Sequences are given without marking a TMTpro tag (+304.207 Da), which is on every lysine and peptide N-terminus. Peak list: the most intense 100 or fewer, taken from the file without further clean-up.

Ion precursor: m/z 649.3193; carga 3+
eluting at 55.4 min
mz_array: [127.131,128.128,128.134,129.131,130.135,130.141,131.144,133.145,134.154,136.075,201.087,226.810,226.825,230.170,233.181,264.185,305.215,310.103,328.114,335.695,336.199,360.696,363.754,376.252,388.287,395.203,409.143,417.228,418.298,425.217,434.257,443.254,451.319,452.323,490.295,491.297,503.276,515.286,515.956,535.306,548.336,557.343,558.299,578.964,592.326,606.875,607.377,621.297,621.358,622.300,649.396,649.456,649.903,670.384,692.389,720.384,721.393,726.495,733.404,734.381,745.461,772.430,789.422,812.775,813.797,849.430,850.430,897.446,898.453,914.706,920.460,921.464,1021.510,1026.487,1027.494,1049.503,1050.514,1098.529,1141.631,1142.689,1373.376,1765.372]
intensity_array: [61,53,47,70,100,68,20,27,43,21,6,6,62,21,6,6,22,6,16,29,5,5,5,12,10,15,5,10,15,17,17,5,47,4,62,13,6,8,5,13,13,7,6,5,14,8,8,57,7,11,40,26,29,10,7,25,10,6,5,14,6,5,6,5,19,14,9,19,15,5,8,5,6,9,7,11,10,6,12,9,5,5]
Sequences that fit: {"ETGQEAEYLPEGYR": "firm"}
Modified residues: only the fixed ones | Elemental formula: C79[13C]7H129N19[15N]2O30 | Monoisotopic mass: 1944.9390 Da | Precursor error: -1.5 ppm | Explained intensity: 56% | Neutral mass: 1944.936 Da | Stretches of unproven order: P10-E11, G12-R14
Labelled peaks:
mz,ion
395.203,y3
621.297,y5
734.381,y6
897.446,y7
1026.487,y8
434.257,b1
535.306,b2
592.326,b3
720.384,b4
849.430,b5
920.460,b6
1049.503,b7
692.389,a4
1021.510,a7
136.075,imm(Y)
305.215,whole tag
127.131,reporter
128.128,reporter
128.134,reporter
129.131,reporter
130.135,reporter
130.141,reporter
131.144,reporter
133.145,reporter
134.154,reporter
622.300,y5 13C
721.393,b4 13C
850.430,b5 13C
898.453,y7 13C
921.464,b6 13C
1027.494,y8 13C
1050.514,b7 13C

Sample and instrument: The proteins had been digested by trypsin. Acquisition instrument: Orbitrap Fusion Lumos.